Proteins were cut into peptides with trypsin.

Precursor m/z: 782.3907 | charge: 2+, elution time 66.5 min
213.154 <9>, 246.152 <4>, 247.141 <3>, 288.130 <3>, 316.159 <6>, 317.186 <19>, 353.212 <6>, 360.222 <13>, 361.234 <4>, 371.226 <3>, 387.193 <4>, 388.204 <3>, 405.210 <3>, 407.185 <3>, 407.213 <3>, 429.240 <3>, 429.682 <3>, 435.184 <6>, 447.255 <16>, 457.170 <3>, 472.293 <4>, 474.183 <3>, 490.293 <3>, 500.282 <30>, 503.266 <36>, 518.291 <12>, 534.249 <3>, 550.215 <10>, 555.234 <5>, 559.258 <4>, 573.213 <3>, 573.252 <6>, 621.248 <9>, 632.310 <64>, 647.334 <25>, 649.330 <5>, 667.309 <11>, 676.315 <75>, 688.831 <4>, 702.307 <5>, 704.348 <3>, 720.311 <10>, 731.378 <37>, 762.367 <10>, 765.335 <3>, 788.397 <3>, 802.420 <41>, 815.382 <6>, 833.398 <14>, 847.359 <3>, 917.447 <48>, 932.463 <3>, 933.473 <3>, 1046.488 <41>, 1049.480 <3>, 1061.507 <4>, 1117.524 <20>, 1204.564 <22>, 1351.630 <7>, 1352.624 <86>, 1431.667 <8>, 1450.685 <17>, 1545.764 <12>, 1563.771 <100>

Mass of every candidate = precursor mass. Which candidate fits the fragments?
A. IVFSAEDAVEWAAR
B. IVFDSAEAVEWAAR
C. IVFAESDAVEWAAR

The answer is IVFSAEDAVEWAAR, option A.

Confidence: 99%
Peak labels: 246.152 = y2 +AR, 317.186 = y3 +A, 503.266 = y4 +W, 632.310 = y5 +E, 731.378 = y6 +V, 802.420 = y7 +A, 917.447 = y8 +D, 1046.488 = y9 +E, 1117.524 = y10 +A, 559.258 = y10^2+, 1204.564 = y11 +S, 1351.630 = y12 +F, 676.315 = y12^2+, 1450.685 = y13 +V, 213.154 = b2 +IV, 360.222 = b3 +F, 447.255 = b4 +S, 518.291 = b5 +A, 647.334 = b6 +E, 762.367 = b7 +D, 833.398 = b8 +A, 932.463 = b9 +V, 1061.507 = b10 +E, 667.309 = y12-18^2+, 429.240 = b4-18, 500.282 = b5-18, 815.382 = b8-18, 1563.771 = prec, 247.141 = int VF, 405.210 = int VFSA, 435.184 = int FSAE, 933.473 = b9 13C